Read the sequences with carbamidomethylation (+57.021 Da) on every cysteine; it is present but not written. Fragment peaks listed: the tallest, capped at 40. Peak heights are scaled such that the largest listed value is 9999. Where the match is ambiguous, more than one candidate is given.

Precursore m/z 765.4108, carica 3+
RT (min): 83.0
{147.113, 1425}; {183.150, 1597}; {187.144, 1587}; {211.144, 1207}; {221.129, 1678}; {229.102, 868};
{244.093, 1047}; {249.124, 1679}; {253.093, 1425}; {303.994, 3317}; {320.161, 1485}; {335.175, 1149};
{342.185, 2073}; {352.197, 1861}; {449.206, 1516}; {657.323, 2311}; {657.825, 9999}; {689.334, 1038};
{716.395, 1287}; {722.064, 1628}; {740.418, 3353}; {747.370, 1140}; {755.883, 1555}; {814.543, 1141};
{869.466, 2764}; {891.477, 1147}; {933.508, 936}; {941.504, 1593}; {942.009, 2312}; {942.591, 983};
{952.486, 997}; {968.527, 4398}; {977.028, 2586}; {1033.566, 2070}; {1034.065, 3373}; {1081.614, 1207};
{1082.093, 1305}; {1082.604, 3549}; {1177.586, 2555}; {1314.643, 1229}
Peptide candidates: {"MPLATSTDHGNNLQTVQLLIK": "highly likely, 90%"}
Modifications: none | Chemical formula: C99H168N28O32S | Intensity explained: 27% | Backbone bonds with an ion: 8 of 20 | From protein: Spectrin beta chain (sptbn1, A0AB13A3L2) | Position in protein: 1426-1446 | Species: Danio rerio | Precursor neutral mass: 2293.211 Da
Assignments: 1034.065: y19^2 iso1 | 977.028: y18^2 | 942.009: y17^2 iso1 | 342.185: b3 | 1033.566: y19^2 | 941.504: y17^2 | 187.144: y3^2 | 147.113: y1 | 1082.093: y20^2 | 814.543: y7 | 942.591: y8 | 229.102: b2

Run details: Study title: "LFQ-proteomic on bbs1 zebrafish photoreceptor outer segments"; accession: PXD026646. Species of origin: Danio rerio. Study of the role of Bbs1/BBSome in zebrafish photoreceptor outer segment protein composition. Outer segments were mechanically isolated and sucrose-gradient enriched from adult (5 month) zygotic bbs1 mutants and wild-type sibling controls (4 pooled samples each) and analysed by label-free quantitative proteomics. Recorded for this sample: material: photoreceptor outer segments (retina); genotype: bbs1 knockout; time: adult, 5 months; extract: sucrose gradient enriched outer segments. Protease for the digest: trypsin. Instrument: Q Exactive HF; fragmentation: HCD.